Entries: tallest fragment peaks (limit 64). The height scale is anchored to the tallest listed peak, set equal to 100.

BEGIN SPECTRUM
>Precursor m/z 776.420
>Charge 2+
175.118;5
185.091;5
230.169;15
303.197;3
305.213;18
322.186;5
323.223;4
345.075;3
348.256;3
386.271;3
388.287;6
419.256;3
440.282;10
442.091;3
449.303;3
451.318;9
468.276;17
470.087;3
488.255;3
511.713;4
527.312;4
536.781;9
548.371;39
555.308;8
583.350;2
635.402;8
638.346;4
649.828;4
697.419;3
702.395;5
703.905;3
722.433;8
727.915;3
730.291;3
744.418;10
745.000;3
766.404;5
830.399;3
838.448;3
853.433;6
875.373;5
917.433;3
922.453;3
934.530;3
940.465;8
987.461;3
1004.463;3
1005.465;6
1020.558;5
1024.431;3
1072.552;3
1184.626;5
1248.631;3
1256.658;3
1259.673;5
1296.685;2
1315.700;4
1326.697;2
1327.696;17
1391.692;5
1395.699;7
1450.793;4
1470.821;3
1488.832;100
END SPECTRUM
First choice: [TMTpro]-YSM[Oxidation]QSSPK[TMTpro], near certain, 99%
Theoretical neutral mass: 1550.8260 Da | Intensity explained: 36% | Neutral mass: 1550.825 Da | Residues the ladder does not order: M3-Q4
Marked peaks:
* 305.213 = tag ion
* 440.282 = a1
* 451.318 = y1
* 468.276 = b1
* 527.312 = a2
* 548.371 = y2
* 555.308 = b2
* 635.402 = y3
* 638.346 = b3-CH4SO
* 722.433 = y4
* 744.418 = precursor-CH4SO++
* 766.404 = b4-CH4SO
* 830.399 = b4
* 853.433 = b5-CH4SO
* 917.433 = b5
* 940.465 = b6-CH4SO
* 1004.463 = b6
* 1020.558 = y7-CH4SO

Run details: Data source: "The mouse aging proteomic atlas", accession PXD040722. Taxonomy: Mus musculus. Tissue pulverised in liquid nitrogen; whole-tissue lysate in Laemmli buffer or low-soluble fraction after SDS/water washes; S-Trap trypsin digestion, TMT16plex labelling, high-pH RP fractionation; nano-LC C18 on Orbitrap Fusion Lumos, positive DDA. Proteolytic enzyme: trypsin. Data were collected on Orbitrap Fusion Lumos.